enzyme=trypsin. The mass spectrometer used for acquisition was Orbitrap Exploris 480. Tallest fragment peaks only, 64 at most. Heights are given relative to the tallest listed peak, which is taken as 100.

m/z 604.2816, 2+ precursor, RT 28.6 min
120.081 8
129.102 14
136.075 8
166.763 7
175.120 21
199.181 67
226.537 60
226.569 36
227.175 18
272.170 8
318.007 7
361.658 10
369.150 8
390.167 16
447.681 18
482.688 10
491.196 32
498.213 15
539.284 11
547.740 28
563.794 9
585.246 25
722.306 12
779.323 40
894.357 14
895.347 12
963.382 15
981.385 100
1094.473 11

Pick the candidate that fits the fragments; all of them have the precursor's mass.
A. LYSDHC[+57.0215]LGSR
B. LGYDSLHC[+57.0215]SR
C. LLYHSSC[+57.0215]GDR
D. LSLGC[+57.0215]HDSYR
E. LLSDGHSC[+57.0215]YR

LLSDGHSC[+57.0215]YR, option E.

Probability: 99%
Fragment matches:
y1+: 175.120
y3+: 498.213
y4+: 585.246
y5+: 722.306
y5++: 361.658
y6+: 779.323
y6++: 390.167
y7+: 894.357
y7++: 447.681
y8+: 981.385
y8++: 491.196
y9+: 1094.473
y9++: 547.740
b2+: 227.175
y8-H2O+: 963.382
y8-NH3++: 482.688
a2+: 199.181
immonium Y: 136.075